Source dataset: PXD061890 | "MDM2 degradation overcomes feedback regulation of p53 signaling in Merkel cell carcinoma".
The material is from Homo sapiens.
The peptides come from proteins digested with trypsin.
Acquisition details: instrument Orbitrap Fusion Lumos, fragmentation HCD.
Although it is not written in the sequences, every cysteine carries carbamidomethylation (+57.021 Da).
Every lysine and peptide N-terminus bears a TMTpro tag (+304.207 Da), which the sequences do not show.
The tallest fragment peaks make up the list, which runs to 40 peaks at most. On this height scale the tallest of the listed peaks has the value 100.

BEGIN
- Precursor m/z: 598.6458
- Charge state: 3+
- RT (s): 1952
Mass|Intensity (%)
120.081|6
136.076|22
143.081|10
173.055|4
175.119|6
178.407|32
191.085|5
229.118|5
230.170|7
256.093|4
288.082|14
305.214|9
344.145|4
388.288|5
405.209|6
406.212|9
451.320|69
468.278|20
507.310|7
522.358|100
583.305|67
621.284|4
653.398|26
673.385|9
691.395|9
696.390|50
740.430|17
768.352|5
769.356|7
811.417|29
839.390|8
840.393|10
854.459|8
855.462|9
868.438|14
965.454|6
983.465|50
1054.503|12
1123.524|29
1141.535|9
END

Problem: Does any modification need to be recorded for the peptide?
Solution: No, nothing to report.

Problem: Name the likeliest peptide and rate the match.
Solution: YDLDGDASMAK
Match probability: 99%

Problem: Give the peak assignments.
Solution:
136.076: immonium Y
173.055: internal DG
229.118: internal DL
288.082: internal DGD
305.214: whole tag
344.145: internal DLD
451.320: y1
468.278: b1
522.358: y2
583.305: b2
653.398: y3
696.390: b3
740.430: y4
811.417: b4
868.438: b5
965.454: b6-18
983.465: b6
1054.503: b7
1123.524: b8-18
1141.535: b8

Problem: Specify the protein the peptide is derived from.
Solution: Serine/threonine-protein kinase TBK1 (TBK1, Q9UHD2), residues 406 to 416.

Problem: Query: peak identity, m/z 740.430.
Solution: The m/z 740.430 peak is y4, meaning the last 4 residues (SMAK), charge 1+.

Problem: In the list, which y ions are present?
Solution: y1, y2, y3 and y4.

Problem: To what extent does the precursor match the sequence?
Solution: Compared with the calculated m/z (598.6460), the error amounts to -0.4 ppm.